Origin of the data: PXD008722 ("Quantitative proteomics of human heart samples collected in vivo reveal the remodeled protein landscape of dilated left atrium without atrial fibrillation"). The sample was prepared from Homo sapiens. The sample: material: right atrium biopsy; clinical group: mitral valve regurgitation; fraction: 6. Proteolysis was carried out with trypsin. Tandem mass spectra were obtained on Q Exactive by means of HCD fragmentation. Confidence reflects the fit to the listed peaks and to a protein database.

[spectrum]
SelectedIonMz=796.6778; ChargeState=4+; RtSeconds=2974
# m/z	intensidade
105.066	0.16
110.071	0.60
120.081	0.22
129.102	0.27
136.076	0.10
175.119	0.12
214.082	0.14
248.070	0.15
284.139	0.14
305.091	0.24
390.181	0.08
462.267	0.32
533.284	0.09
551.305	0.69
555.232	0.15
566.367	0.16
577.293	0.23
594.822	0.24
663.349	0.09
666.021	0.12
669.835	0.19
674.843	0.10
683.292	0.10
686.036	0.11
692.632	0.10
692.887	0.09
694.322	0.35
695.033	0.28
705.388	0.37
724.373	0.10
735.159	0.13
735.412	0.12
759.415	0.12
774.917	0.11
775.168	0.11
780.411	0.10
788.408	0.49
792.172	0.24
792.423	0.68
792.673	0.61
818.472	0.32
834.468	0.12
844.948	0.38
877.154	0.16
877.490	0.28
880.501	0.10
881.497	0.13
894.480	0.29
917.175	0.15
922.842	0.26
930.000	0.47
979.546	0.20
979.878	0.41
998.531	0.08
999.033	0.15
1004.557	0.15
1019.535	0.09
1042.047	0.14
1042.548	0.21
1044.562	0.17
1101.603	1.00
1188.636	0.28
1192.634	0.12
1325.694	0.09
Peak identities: 175.119 (y1 +R); 462.267 (y4 +SLS); 577.293 (y5 +D); 705.388 (y6 +K); 818.472 (y7 +L); 1004.557 (y8 +W); 1101.603 (y9 +P); 551.305 (y9++); 1188.636 (y10 +S); 594.822 (y10++); 1325.694 (y11 +H); 663.349 (y11++); 834.468 (y22+++); 877.154 (y23+++ +Q); 922.842 (y24+++ +H); 979.546 (y26+++ +GL); 774.917 (y27++++ +C[+57.0215]); 248.070 (b2 +SC[+57.0215]); 305.091 (b3 +G); 555.232 (b5 +LH); 683.292 (b6 +Q); 533.284 (b9++ +LLR); 674.843 (b12++ +GPE); 724.373 (b13++ +V); 788.408 (b14++ +Q); 844.948 (b15++ +L); 894.480 (b16++ +V); 930.000 (b17++ +A); 998.531 (b18++ +H); 666.021 (b18+++); 1042.047 (b19++ +S); 695.033 (b19+++); 390.181 (b7-NH3++); 792.172 (p-H2O++++); 792.423 (p-NH3++++); 284.139 (int. PW); 110.071 (immonium H); 775.168 (y27++++ iso1); 792.673 (p-NH3++++ iso1); 877.490 (y23+++ iso1); 979.878 (y26+++ iso1); 999.033 (b18++ iso1); 1042.548 (b19++ iso1)
Leading candidate: SC[+57.0215]GLHQLLRGPEVQLVAHSPWLKDSLSR
Conf.: 99%
Alternatives: none
PTMs: carbamidomethylation on C2 | Formula: C140H227N43O40S | Explained intensity: 79% | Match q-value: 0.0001